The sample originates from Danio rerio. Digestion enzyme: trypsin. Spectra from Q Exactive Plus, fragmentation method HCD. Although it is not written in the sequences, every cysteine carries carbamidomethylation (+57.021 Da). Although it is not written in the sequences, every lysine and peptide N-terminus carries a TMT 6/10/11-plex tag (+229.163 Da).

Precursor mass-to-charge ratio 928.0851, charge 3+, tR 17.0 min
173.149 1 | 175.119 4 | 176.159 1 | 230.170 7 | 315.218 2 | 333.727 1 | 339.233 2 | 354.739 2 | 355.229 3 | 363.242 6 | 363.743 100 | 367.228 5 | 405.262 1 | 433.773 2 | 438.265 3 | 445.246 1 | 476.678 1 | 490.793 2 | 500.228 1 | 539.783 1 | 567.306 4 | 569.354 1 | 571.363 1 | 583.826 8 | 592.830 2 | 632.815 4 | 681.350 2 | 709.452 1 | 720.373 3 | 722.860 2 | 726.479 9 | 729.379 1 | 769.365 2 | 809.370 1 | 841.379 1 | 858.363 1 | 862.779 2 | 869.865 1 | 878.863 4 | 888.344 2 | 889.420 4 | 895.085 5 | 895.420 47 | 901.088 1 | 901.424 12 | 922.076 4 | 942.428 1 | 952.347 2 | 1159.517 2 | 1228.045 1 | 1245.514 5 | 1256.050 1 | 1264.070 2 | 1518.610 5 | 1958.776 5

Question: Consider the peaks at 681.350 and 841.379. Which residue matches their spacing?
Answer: The separation is 160.029, consistent with cysteine (C) with carbamidomethylation at residue mass 160.031.

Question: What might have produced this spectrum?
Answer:
- HAENCTGMDSADGENGT[Phospho]PPKR, probability 99%

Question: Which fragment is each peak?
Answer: 175.119: y1, 315.218: y3++, 726.479: y4, 363.743: y4++, 539.783: y7++, 632.815: y9++, 769.365: y12++, 367.228: b1, 438.265: b2, 567.306: b3, 681.350: b4, 841.379: b5, 942.428: b6, 500.228: b7++, 1245.514: b9, 1518.610: b12, 709.452: y4-NH3, 355.229: y4-NH3++, 405.262: y5-H3PO4++, 445.246: y5-H2O++, 433.773: y6-H3PO4++, 490.793: y7-H3PO4++, 583.826: y9-H3PO4++, 720.373: y12-H3PO4++, 1159.517: y20-H3PO4++, 1958.776: b17-H3PO4, 339.233: a1, 895.420: prec-H3PO4+++, 922.076: prec-H2O+++, 230.170: whole tag

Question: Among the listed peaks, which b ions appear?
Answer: b1, b2, b3, b4, b5, b6, b7, b9 and b12.

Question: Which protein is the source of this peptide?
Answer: Transcriptional repressor CTCF isoform X1 (ctcf, A0AC58HT24), residues 624 to 644.